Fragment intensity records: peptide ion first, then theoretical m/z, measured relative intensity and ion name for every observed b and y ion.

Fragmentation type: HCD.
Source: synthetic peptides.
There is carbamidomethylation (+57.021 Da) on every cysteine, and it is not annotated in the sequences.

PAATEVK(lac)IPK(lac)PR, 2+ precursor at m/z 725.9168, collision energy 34
* (169.097,48) (b2)
* (175.119,41) (y1)
* (240.134,40) (b3)
* (272.172,15) (y2)
* (341.182,13) (b4)
* (470.225,24) (b5)
* (472.288,3) (y3)
* (569.293,12) (b6)
* (569.341,100) (y4)
* (682.425,41) (y5)
* (769.409,11) (b7)
* (882.541,80) (y6)
* (981.609,55) (y7)
* (1110.652,47) (y8)
* (1211.699,48) (y9)
* (1282.737,46) (y10)
* (1353.774,23) (y11)

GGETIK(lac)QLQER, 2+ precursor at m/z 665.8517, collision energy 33
* (115.050,5) (b2)
* (175.119,19) (y1)
* (244.093,11) (b3)
* (304.162,10) (y2)
* (345.140,14) (b4)
* (432.220,19) (y3)
* (437.243,4) (y6^2+)
* (458.225,3) (b5)
* (493.785,2) (y7^2+)
* (544.309,1) (y8^2+)
* (545.304,24) (y4)
* (658.341,1) (b6)
* (673.363,49) (y5)
* (873.479,100) (y6)
* (899.483,1) (b8)
* (986.563,28) (y7)
* (1087.611,15) (y8)

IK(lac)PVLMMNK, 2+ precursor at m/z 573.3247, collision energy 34
* (147.113,3) (y1)
* (261.156,10) (y2)
* (314.207,25) (b2)
* (392.196,16) (y3)
* (416.725,7) (y7^2+)
* (510.329,1) (b4)
* (516.783,5) (y8^2+)
* (523.237,15) (y4)
* (623.413,1) (b5)
* (636.321,20) (y5)
* (735.389,7) (y6)
* (754.453,1) (b6)
* (832.442,100) (y7)
* (1032.558,3) (y8)

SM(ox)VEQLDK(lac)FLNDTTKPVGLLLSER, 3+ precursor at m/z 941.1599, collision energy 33
* (175.119,16) (y1)
* (235.075,64) (b2)
* (304.162,2) (y2)
* (334.143,20) (b3)
* (391.194,8) (y3)
* (463.186,9) (b4)
* (492.298,1) (y9^2+)
* (504.278,6) (y4)
* (556.345,2) (y10^2+)
* (591.244,2) (b5)
* (617.362,8) (y5)
* (640.316,1) (b10^2+)
* (657.393,3) (y12^2+)
* (704.328,3) (b6)
* (714.906,2) (y13^2+)
* (730.446,3) (y6)
* (771.928,9) (y14^2+)
* (787.467,14) (y7)
* (828.470,11) (y15^2+)
* (886.536,4) (y8)
* (902.004,19) (y16^2+)
* (983.588,100) (y9)
* (1002.062,20) (y17^2+)
* (1059.576,32) (y18^2+)
* (1111.683,12) (y10)
* (1116.118,24) (y19^2+)
* (1180.147,13) (y20^2+)
* (1212.731,11) (y11)
* (1244.668,15) (y21^2+)
* (1294.203,14) (y22^2+)
* (1313.779,16) (y12)
* (1428.806,10) (y13)
* (1542.849,17) (y14)
* (1655.933,10) (y15)
* (1803.001,5) (y16)

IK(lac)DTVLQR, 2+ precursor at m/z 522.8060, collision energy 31
* (175.119,12) (y1)
* (303.178,6) (y2)
* (314.207,23) (b2)
* (366.206,1) (y6^2+)
* (416.262,14) (y3)
* (429.234,8) (b3)
* (466.264,11) (y7^2+)
* (515.330,8) (y4)
* (530.282,2) (b4)
* (616.378,28) (y5)
* (629.350,1) (b5)
* (731.405,100) (y6)
* (870.493,1) (b7)
* (931.521,38) (y7)

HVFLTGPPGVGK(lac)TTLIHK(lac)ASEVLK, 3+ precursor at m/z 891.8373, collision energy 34
* (147.113,30) (y1)
* (237.135,100) (b2)
* (260.197,22) (y2)
* (359.265,7) (y3)
* (384.203,27) (b3)
* (492.280,11) (y8^2+)
* (497.287,19) (b4)
* (575.340,11) (y5)
* (598.335,10) (b5)
* (646.377,20) (y6)
* (655.356,26) (b6)
* (655.888,6) (y11^2+)
* (834.980,8) (y14^2+)
* (846.493,22) (y7)
* (906.483,9) (b9)
* (961.552,14) (y17^2+)
* (983.552,41) (y8)
* (1005.552,22) (b10)
* (1010.078,47) (y18^2+)
* (1038.589,16) (y19^2+)
* (1050.086,8) (b19^2+)
* (1062.573,9) (b11)
* (1089.112,13) (y20^2+)
* (1096.636,26) (y9)
* (1158.123,7) (b21^2+)
* (1209.720,8) (y10)
* (1310.768,9) (y11)
* (1411.816,22) (y12)
* (1668.953,22) (y14)
* (1922.096,14) (y17)

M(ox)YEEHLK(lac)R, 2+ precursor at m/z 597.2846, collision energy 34
* (175.119,59) (y1)
* (311.106,22) (b2)
* (313.193,16) (y4^2+)
* (375.235,33) (y2)
* (377.714,7) (y5^2+)
* (440.149,21) (b3)
* (442.235,7) (y6^2+)
* (488.319,49) (y3)
* (523.767,21) (y7^2+)
* (569.191,4) (b4)
* (625.378,75) (y4)
* (706.250,6) (b5)
* (754.421,79) (y5)
* (883.463,100) (y6)
* (1046.526,30) (y7)

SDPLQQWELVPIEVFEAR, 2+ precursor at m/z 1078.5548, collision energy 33
* (175.119,9) (y1)
* (246.156,11) (y2)
* (300.119,11) (b3)
* (375.199,2) (y3)
* (413.203,6) (b4)
* (522.267,4) (y4)
* (541.262,6) (b5)
* (621.336,7) (y5)
* (669.320,6) (b6)
* (750.378,4) (y6)
* (855.400,4) (b7)
* (863.462,3) (y7)
* (960.515,100) (y8)
* (984.442,4) (b8)
* (1059.583,26) (y9)
* (1097.526,3) (b9)
* (1172.667,26) (y10)
* (1196.595,2) (b10)
* (1301.710,33) (y11)
* (1487.789,36) (y12)
* (1615.848,15) (y13)
* (1743.906,3) (y14)

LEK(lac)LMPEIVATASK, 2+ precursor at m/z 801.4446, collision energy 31
* (147.113,33) (y1)
* (234.145,14) (y2)
* (243.134,23) (b2)
* (305.182,8) (y3)
* (406.230,15) (y4)
* (443.250,100) (b3)
* (477.267,16) (y5)
* (556.334,17) (b4)
* (687.375,3) (b5)
* (818.462,8) (y8)
* (913.470,5) (b7)
* (915.515,47) (y9)
* (1046.555,14) (y10)
* (1359.755,1) (y12)